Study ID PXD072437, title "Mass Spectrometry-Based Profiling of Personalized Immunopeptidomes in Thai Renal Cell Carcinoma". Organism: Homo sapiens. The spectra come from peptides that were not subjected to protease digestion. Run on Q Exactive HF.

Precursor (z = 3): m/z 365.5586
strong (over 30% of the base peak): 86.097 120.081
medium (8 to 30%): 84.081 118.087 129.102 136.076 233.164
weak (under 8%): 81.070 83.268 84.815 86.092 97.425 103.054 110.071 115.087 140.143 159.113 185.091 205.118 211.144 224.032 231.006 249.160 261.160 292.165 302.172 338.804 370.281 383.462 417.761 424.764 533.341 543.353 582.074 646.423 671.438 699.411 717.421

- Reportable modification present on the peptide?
  None to report.

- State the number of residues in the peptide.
  It has 9 residues.

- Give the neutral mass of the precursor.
  1093.654 Da, i.e. (m/z − 1.00728) × 3.

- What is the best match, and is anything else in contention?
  {"FLYKKLPSV": 0.99}

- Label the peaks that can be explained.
  imm(F) = 120.08 | imm(L/I) = 86.10 | imm(Y) = 136.08 | a(2) = 233.16 | y(1) = 118.09 | imm(K-NH3) = 84.08 | b(2) = 261.16 | int YK = 292.17 | y(6) = 671.44 | y(2) = 205.12 | y(7)++ = 417.76 | int PS = 185.09 | int LP = 211.14 | y(3) = 302.17 | y(5) = 543.35 | int KKL = 370.28

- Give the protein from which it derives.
  Ragulator complex protein LAMTOR3 (LAMTOR3, Q9UHA4), residues 8 to 16.

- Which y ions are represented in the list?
  y1, y2, y3, y5, y6 and y7.